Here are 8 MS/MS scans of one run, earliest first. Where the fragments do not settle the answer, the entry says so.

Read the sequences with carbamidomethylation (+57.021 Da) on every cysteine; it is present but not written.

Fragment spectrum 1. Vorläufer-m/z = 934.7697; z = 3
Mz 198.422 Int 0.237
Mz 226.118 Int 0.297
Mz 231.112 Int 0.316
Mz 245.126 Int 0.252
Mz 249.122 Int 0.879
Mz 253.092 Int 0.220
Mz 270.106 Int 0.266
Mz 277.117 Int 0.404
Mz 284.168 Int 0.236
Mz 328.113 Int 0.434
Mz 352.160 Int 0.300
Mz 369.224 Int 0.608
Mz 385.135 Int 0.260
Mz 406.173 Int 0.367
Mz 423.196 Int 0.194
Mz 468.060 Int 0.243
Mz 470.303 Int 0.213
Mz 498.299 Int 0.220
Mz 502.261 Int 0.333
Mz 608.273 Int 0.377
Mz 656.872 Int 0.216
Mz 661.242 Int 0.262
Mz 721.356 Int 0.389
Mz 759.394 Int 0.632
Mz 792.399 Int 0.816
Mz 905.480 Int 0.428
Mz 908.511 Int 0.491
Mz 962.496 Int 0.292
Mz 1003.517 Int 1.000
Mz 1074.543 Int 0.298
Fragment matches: 759.394 [y8], 1003.517 [y10], 502.261 [y10(2+)], 1074.543 [y11], 253.092 [b2], 352.160 [b3], 423.196 [b4], 608.273 [b6], 721.356 [b7], 792.399 [b8], 905.480 [b9], 962.496 [b10], 245.126 [int(PF)], 249.122 [int(FE-CO)], 270.106 [int(GPD)], 277.117 [int(FE)], 328.113 [int(PDD)], 385.135 [int(GPDD)]
Suggested sequence: DHVAANLAIGPDDFEYAPFAQEGGLGK, 0.90
Mods: none

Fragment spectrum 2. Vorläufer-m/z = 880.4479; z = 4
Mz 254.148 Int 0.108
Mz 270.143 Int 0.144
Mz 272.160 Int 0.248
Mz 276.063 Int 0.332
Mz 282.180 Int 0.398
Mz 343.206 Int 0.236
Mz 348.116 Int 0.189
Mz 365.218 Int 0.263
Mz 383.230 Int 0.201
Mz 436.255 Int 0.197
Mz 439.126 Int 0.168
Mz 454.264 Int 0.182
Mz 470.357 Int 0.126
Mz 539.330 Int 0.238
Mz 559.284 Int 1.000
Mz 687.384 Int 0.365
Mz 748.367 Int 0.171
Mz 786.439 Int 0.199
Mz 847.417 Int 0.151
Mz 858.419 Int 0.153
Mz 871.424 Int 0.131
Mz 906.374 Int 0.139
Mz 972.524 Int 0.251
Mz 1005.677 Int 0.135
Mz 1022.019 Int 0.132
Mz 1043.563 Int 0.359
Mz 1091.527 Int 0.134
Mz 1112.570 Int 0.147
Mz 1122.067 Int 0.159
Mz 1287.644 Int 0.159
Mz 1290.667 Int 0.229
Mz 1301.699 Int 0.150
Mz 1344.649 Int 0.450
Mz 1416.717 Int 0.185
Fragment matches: 559.284 [y4], 687.384 [y5], 786.439 [y6], 972.524 [y7], 1043.563 [y8], 1112.570 [y19-H2O(2+)], 282.180 [b3-H2O], 254.148 [int(SLA-H2O)], 272.160 [int(SLA)]
Suggested sequence: VTVSLAFLDSDQAEQQEKLDGTVAWVKPWEK with an M+1 precursor, 0.15; else VTVSLAFLDSDQAEQ[Deamidated]QEKLDGTVAWVKPWEK, 0.10; else VTVSLAFLDSDQAEQQ[Deamidated]EKLDGTVAWVKPWEK, 0.10

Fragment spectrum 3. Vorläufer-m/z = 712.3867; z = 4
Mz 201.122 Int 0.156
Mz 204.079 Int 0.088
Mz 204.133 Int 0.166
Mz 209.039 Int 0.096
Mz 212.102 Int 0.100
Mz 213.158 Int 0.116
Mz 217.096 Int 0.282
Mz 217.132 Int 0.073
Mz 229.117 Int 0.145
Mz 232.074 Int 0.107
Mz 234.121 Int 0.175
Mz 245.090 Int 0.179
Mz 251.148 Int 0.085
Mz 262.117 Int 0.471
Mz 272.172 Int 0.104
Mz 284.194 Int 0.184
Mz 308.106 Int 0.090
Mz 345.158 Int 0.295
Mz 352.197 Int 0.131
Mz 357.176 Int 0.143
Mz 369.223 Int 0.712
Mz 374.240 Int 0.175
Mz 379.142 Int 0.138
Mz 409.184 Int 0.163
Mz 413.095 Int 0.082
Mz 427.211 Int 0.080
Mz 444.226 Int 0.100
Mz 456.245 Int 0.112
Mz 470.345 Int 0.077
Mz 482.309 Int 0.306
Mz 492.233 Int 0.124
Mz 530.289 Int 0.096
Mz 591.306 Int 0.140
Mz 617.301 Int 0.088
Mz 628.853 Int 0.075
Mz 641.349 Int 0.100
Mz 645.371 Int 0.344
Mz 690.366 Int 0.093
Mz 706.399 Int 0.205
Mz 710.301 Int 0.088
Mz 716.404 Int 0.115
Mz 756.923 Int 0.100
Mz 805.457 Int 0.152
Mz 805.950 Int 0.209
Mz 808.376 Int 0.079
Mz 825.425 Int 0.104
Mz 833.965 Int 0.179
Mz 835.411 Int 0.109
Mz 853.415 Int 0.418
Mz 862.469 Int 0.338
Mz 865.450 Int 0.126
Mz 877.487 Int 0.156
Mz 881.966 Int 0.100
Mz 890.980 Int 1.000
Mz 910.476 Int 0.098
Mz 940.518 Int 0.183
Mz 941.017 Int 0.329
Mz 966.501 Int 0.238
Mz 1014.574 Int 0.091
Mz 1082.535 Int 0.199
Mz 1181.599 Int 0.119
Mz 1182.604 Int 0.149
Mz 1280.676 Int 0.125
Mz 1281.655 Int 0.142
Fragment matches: 706.399 [y14(2+)], 756.923 [y15(2+)], 805.457 [y16(2+)], 833.965 [y17(2+)], 862.469 [y18(2+)], 890.980 [y19(2+)], 940.518 [y20(2+)], 853.415 [b8], 427.211 [b8(2+)], 966.501 [b9], 881.966 [y19-H2O(2+)], 617.301 [b6-H2O], 835.411 [b8-H2O], 825.425 [a8], 212.102 [int(GGP)], 284.194 [int(AIV)], 941.017 [y20(2+) isotope]
Suggested sequence: EGHPLTFAIVGGGPTGVELAGALAEIGRR with an M+1 precursor, 0.90
Mods: none

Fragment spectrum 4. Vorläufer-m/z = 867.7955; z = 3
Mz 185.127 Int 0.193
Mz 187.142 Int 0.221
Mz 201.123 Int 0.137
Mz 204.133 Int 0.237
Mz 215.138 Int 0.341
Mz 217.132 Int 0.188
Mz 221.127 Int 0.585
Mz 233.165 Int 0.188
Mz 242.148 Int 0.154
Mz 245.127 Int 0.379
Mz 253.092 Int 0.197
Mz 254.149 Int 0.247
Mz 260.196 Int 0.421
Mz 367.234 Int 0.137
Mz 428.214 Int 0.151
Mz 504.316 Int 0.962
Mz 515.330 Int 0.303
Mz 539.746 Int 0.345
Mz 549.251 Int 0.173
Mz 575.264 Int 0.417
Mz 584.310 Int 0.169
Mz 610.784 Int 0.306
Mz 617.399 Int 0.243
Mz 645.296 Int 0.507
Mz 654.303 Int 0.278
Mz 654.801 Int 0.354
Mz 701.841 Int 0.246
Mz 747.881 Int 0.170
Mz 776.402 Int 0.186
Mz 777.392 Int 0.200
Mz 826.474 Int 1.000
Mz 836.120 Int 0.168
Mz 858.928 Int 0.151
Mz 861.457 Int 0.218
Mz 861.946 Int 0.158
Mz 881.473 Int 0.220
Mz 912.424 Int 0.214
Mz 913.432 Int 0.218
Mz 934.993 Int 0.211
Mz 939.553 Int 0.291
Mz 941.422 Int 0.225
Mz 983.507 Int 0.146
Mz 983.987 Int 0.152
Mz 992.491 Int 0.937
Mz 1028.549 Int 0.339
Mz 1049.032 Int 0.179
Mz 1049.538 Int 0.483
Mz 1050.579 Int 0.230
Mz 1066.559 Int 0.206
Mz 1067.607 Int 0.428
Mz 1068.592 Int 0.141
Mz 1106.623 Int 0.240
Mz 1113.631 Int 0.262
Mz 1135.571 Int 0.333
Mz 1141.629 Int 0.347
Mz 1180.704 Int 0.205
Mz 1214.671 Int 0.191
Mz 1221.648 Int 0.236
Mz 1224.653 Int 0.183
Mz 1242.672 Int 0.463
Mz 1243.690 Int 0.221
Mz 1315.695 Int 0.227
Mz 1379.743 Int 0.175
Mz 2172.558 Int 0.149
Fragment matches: 515.330 [y4], 826.474 [y7], 939.553 [y8], 1067.607 [y9], 1180.704 [y10], 941.422 [b8], 539.746 [b9(2+)], 575.264 [b10(2+)], 610.784 [b11(2+)], 654.303 [b12(2+)], 1050.579 [y9-NH3], 645.296 [b12-H2O(2+)], 701.841 [b13-H2O(2+)], 913.432 [a8], 861.457 [precursor-H2O(3+)], 654.801 [b12(2+) isotope]
Suggested sequence: SSWAHCLVHAASLLQLPVDQVLR with an M+1 precursor, 0.90
Mods: only the fixed ones

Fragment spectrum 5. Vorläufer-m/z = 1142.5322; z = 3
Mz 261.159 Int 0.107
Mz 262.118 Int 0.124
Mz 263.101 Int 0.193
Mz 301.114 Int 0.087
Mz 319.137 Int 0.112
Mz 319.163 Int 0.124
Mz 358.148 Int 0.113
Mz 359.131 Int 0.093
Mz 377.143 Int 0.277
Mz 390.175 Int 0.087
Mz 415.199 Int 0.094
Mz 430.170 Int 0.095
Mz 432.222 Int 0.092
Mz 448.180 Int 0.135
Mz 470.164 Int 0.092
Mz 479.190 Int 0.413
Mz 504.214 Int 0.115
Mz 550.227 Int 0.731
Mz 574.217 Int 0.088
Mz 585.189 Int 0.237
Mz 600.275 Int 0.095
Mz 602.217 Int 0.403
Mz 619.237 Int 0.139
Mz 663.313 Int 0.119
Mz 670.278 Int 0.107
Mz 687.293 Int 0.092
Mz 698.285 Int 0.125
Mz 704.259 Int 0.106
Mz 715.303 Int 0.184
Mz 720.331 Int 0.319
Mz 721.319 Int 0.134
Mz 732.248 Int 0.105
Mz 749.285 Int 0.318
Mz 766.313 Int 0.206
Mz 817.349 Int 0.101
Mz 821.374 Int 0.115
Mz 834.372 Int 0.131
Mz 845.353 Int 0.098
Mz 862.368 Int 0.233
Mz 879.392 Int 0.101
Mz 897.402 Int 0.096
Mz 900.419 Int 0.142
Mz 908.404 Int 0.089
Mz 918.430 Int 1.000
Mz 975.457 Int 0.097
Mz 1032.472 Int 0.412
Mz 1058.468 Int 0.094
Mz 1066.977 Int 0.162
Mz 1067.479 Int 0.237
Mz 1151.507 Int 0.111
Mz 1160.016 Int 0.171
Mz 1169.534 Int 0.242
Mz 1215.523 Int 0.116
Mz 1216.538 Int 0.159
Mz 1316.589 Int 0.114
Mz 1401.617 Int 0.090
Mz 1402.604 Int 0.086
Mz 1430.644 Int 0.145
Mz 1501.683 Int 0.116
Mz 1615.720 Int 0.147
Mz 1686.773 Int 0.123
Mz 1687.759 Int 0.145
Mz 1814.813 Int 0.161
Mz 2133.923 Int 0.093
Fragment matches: 319.163 [y3], 479.190 [y4], 550.227 [y5], 663.313 [y6], 720.331 [y7], 821.374 [y8], 918.430 [y9], 1032.472 [y10], 1169.534 [y11], 1316.589 [y12], 1430.644 [y13], 1501.683 [y14], 1615.720 [y15], 1814.813 [y18], 1066.977 [y21(2+)], 1160.016 [y22(2+)], 263.101 [b2], 377.143 [b3], 448.180 [b4], 766.313 [b7], 879.392 [b8], 900.419 [y9-H2O], 1058.468 [y21-NH3(2+)], 359.131 [b3-H2O], 430.170 [b4-H2O], 602.217 [b6-NH3], 749.285 [b7-NH3], 862.368 [b8-NH3], 975.457 [b9-NH3], 261.159 [int(FI)], 262.118 [int(NF)], 301.114 [int(DNA)], 319.137 [int(GNF)], 358.148 [int(WGN)], 390.175 [int(AGNF)], 432.222 [int(GNFI)], 600.275 [int(PTGIAC)], 1067.479 [y21(2+) isotope]
Suggested sequence: FDNAGNFIILWGNFGAANANFHNPTGIACDGK with an M+2 precursor, 0.99
Mods: only the fixed ones

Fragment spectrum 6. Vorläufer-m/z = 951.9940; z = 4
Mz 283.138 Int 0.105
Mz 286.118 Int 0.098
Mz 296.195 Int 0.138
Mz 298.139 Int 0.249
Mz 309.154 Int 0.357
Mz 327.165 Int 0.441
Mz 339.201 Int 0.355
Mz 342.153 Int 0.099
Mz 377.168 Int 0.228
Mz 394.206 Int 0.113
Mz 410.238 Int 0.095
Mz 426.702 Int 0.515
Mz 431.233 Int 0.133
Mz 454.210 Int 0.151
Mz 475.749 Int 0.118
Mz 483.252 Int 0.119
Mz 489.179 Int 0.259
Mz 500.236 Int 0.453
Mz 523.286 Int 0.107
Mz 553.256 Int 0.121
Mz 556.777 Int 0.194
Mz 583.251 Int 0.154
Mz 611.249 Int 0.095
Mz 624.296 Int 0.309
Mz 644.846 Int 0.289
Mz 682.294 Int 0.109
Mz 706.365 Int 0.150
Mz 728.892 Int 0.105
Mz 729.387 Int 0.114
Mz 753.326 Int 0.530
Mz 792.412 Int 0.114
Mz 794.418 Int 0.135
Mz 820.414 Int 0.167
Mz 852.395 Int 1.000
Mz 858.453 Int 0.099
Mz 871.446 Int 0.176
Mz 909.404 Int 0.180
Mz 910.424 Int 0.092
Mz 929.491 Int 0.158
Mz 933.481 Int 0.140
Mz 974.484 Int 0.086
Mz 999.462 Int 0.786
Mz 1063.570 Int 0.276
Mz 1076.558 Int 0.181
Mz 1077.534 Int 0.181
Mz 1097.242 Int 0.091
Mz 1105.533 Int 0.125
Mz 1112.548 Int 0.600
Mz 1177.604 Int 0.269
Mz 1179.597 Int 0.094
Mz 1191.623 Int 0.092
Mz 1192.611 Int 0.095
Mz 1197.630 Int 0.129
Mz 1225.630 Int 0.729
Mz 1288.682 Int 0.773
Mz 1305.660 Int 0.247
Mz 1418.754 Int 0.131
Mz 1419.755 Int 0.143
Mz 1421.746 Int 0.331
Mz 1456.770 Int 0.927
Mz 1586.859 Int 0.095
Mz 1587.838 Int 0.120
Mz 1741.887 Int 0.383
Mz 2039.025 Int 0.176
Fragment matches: 706.365 [y6], 475.749 [y8(2+)], 1063.570 [y9], 1191.623 [y10], 1288.682 [y11], 644.846 [y11(2+)], 1456.770 [y13], 728.892 [y13(2+)], 794.418 [y14(2+)], 1741.887 [y16], 871.446 [y16(2+)], 2039.025 [y19], 342.153 [b3], 611.249 [b6], 682.294 [b7], 753.326 [b8], 377.168 [b8(2+)], 852.395 [b9], 426.702 [b9(2+)], 999.462 [b10], 500.236 [b10(2+)], 1112.548 [b11], 556.777 [b11(2+)], 1225.630 [b12], 1421.746 [b14], 523.286 [y9-H2O(2+)], 1197.630 [a12], 286.118 [int(PGM)], 298.139 [int(PEA)], 309.154 [int(TQP-H2O)], 327.165 [int(TQP)], 339.201 [int(PQI)], 394.206 [int(PAPQ)], 410.238 [int(APQI)], 454.210 [int(PGMPA)], 583.251 [int(PEAPGM)], 729.387 [y13(2+) isotope]
Suggested sequence: HGFPGDAAVFLLPVP[Oxidation]TQPEAPGMPAPQIPFTTEISR with an M+3 precursor, 0.45; else HGFPGDAAVFLLPVPTQP[Oxidation]EAPGMPAPQIPFTTEISR with an M+3 precursor, 0.25; else HGFPGDAAVFLLPVPTQPEAPGM[Oxidation]PAPQIPFTTEISR with an M+3 precursor, 0.10
These differ only in where the modification sits.

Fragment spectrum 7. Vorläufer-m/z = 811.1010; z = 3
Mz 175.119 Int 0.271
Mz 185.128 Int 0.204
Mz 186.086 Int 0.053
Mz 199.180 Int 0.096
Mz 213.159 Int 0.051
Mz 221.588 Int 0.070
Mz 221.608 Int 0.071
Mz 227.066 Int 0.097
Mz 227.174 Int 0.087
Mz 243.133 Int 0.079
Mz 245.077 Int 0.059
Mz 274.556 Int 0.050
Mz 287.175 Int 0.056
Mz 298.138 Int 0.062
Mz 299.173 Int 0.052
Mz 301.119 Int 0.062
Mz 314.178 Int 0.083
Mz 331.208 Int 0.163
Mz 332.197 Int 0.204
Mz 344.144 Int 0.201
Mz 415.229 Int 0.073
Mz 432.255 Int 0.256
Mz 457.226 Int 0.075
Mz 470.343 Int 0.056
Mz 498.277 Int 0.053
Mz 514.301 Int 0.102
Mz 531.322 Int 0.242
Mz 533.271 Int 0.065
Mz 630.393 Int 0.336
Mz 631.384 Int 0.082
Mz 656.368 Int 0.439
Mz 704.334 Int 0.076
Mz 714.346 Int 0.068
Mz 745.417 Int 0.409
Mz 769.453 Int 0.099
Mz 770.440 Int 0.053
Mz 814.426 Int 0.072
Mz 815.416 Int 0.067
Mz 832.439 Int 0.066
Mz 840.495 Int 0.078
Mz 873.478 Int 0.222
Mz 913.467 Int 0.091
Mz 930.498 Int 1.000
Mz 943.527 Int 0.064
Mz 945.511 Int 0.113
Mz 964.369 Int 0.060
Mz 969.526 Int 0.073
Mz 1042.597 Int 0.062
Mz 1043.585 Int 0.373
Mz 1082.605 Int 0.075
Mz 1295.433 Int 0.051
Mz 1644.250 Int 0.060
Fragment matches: 175.119 [y1], 331.208 [y3], 432.255 [y4], 531.322 [y5], 630.393 [y6], 873.478 [y8], 930.498 [y9], 1043.585 [y10], 185.128 [b2], 332.197 [b3], 832.439 [b7], 945.511 [b8], 314.178 [y3-NH3], 415.229 [y4-NH3], 514.301 [y5-NH3], 913.467 [y9-NH3], 814.426 [b7-H2O], 815.416 [b7-NH3], 186.086 [int(GQ)], 213.159 [int(IV)], 227.066 [int(ED-H2O)], 245.077 [int(ED)], 299.173 [int(LGQ)], 344.144 [int(VED)], 457.226 [int(IVED)]
Suggested sequence: IAFIWNSIVEDVLGQDVVTGVR with an M+1 precursor, 0.99
Mods: none

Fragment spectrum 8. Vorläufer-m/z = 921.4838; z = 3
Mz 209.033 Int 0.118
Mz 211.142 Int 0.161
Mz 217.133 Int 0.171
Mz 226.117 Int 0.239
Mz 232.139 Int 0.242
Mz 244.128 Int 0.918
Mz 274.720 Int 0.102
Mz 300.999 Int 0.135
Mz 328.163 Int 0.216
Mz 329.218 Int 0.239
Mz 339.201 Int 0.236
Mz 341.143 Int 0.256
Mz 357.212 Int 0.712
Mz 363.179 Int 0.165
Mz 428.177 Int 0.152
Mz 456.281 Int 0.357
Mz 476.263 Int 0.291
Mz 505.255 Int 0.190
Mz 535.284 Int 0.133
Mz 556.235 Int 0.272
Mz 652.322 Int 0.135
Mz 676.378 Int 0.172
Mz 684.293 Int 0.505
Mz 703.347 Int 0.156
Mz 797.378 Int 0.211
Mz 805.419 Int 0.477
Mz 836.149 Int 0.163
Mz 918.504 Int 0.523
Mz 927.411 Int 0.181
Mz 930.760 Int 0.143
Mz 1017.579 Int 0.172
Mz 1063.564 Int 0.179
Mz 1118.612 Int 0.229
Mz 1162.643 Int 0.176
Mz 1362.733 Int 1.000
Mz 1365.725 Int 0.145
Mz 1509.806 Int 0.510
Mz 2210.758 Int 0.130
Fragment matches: 232.139 [y2], 363.179 [y3], 476.263 [y4], 676.378 [y6], 805.419 [y7], 918.504 [y8], 1017.579 [y9], 1118.612 [y10], 1362.733 [y12], 1509.806 [y13], 244.128 [b3], 357.212 [b4], 456.281 [b5], 226.117 [b3-H2O], 339.201 [b4-H2O], 329.218 [a4], 341.143 [int(PQD)], 428.177 [int(PQDS)], 556.235 [int(PQDSQ)], 684.293 [int(PQDSQQ)]
Suggested sequence: TAALVPQDSQQIFPFTVLETVLMGR with an M+1 precursor, 0.40; else TAALVPQDSQ[Deamidated]QIFPFTVLETVLMGR, 0.25; else TAALVPQ[Deamidated]DSQQIFPFTVLETVLMGR, 0.15; else TAALVPQDSQQ[Deamidated]IFPFTVLETVLMGR, 0.15
The extra dalton could be deamidation or an isotope peak.

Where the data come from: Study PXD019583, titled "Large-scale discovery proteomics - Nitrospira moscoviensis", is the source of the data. Taxonomy: Nitrospira moscoviensis. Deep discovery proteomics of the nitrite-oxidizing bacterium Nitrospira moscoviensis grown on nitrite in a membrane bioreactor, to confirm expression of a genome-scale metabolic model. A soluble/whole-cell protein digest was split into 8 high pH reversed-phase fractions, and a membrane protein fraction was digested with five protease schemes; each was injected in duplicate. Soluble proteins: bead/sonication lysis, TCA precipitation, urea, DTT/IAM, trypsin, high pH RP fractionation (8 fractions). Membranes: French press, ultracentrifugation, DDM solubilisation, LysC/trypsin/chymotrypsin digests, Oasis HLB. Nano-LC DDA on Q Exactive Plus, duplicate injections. Sample conditions: run type: fraction series; strain: M-1; genome: NZ_CP011801.1; material: cells; medium: NOB mineral salts medium with nitrite; setting: membrane bioreactor, steady state; extract: soluble protein fraction, high pH reversed-phase fractionated; fraction: high pH fraction 8. enzyme=trypsin.